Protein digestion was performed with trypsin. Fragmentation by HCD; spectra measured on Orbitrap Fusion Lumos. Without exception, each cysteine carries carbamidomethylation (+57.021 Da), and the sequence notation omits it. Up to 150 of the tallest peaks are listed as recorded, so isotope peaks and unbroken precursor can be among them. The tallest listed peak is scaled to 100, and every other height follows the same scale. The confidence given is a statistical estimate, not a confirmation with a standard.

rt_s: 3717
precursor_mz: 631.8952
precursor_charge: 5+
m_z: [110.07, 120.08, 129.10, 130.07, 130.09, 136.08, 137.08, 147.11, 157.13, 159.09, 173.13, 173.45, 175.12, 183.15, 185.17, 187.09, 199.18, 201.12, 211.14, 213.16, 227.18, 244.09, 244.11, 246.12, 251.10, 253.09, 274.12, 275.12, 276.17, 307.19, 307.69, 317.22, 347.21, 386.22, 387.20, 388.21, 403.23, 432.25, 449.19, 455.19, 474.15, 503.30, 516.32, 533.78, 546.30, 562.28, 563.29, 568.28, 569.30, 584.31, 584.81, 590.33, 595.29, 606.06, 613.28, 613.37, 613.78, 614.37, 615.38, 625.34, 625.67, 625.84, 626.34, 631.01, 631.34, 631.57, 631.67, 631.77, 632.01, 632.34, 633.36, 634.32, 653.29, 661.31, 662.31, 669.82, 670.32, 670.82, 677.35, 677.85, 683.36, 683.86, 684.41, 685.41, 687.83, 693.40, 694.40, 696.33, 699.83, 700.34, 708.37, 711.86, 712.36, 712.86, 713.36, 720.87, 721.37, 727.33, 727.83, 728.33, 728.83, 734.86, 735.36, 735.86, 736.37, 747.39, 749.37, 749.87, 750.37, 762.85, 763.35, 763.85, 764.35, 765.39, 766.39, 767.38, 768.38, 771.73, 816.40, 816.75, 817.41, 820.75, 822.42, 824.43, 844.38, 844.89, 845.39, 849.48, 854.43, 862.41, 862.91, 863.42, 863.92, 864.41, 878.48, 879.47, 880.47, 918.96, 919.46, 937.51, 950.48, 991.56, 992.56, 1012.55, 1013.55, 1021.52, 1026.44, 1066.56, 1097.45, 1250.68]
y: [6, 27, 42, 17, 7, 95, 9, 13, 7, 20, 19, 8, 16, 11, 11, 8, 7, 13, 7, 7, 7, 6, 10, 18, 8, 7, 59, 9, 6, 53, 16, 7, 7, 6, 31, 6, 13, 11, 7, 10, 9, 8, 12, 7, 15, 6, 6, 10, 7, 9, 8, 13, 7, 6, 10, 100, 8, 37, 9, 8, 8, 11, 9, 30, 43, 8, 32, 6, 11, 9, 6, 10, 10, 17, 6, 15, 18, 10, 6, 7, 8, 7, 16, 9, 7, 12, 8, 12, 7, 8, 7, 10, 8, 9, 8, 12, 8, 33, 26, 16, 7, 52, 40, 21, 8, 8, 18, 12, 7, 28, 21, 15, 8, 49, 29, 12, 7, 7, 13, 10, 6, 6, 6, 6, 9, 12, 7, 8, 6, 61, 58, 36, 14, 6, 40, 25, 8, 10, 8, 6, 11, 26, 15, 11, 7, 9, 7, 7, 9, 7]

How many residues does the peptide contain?
A total of 26 residues.

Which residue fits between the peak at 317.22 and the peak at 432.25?
For a gap of 115.03, the match is aspartate (D), with residue mass 115.03.

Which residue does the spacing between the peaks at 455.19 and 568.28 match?
The interval measures 113.09 and matches leucine or isoleucine (L/I), residue mass 113.08.

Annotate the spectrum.
110.07: imm H | 129.10: y_1-H2O | 130.09: y_1-NH3 | 136.08: imm Y | 137.08: imm Y isotope | 147.11: y_1 | 159.09: imm W | 317.22: y_3 | 432.25: y_4 | 455.19: b_4 | 533.78: b_9^2+ | 568.28: b_5 | 584.31: b_10^2+ | 584.81: b_10^2+ isotope | 613.28: y_10^2+ | 613.78: y_10^2+ isotope | 661.31: y_11-NH3^2+ | 669.82: y_11^2+ | 670.32: y_11^2+ isotope | 670.82: y_11^2+ 2nd isotope | 677.35: b_11^2+ | 677.85: b_11^2+ isotope | 696.33: b_6 | 727.33: y_12^2+ | 727.83: y_12^2+ isotope | 728.33: y_12^2+ 2nd isotope | 728.83: y_12^2+ 3rd isotope | 734.86: b_12^2+ | 735.36: b_12^2+ isotope | 735.86: b_12^2+ 2nd isotope | 736.37: b_12^2+ 3rd isotope | 762.85: y_13^2+ | 763.35: y_13^2+ isotope | 763.85: y_13^2+ 2nd isotope | 764.35: y_13^2+ 3rd isotope | 824.43: b_7 | 844.38: y_14^2+ | 844.89: y_14^2+ isotope | 845.39: y_14^2+ 2nd isotope | 937.51: b_8 | 1066.56: b_9 | 1097.45: y_9

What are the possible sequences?
TSHEIQKIETWDYADLKEMCNMDAVK
How sure: 0.99

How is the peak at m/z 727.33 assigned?
m/z 727.33 is y_12^2+: the last 12 residues (DLKEMCNMDAVK), charge 2+.

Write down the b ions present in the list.
b4, b5, b6, b7, b8, b9, b10, b11 and b12.

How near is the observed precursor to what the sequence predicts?
The expected m/z is 631.8955, making the error -0.4 ppm.

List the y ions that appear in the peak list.
y1, y3, y4, y9, y10, y11, y12, y13 and y14.